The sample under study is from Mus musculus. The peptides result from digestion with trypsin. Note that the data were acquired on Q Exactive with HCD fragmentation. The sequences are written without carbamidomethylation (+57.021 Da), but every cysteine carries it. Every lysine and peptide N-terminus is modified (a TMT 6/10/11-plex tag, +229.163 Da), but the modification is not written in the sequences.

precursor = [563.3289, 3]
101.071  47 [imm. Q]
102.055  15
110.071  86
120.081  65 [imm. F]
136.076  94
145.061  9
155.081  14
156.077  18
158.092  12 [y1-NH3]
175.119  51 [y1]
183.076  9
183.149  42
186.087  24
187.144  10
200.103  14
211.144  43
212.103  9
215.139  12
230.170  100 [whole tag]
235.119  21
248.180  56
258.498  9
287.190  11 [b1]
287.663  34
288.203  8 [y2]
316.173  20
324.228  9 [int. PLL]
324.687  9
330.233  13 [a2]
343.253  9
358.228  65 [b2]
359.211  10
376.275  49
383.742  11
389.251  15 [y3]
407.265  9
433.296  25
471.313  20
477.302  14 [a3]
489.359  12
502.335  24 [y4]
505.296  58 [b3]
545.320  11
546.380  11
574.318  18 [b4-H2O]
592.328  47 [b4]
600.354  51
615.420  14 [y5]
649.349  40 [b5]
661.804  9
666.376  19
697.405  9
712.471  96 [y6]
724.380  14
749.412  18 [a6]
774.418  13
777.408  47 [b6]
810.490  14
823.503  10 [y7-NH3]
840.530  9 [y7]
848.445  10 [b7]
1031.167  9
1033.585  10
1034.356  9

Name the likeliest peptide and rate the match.
GAFSGQAQPLLTLR
Est. probability: 99%